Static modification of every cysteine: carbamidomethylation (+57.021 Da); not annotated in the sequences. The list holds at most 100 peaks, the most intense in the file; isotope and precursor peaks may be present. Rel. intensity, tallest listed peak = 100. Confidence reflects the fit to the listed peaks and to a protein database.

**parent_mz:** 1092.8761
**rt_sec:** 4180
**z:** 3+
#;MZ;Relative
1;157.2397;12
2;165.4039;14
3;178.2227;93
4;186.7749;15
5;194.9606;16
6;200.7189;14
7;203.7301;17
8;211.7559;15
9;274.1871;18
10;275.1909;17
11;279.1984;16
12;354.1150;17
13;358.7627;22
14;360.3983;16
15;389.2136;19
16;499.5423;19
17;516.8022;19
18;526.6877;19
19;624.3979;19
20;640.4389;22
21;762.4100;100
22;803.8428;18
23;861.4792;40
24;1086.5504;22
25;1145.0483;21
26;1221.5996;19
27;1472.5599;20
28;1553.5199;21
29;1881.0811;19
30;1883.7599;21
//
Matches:
1) ATFFEADGQVFQKPLDYSELEVPLYDVR: low, 60%
Neutral mass: 3275.606 Da
Fragment ions: 274.1871 y(2) | 389.2136 y(3) | 762.4100 y(6) | 861.4792 y(7)

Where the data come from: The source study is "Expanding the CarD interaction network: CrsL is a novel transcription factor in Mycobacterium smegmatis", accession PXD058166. The sample originates from Mycolicibacterium smegmatis. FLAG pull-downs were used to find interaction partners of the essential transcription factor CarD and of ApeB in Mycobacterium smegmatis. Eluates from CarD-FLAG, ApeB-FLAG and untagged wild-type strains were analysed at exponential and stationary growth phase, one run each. Conditions of this sample: material: cells; genotype: CarD-FLAG; treatment: anhydrotetracycline induction; dose: 1 ng/mL anhydrotetracycline; time: exponential phase (6 h); medium: Middlebrook 7H9 with 0.2% glycerol and 0.05% Tween 80; extract: anti-FLAG immunoprecipitation eluate. The peptides result from digestion with trypsin. The spectra come from Orbitrap Fusion Lumos, and fragmentation was by HCD.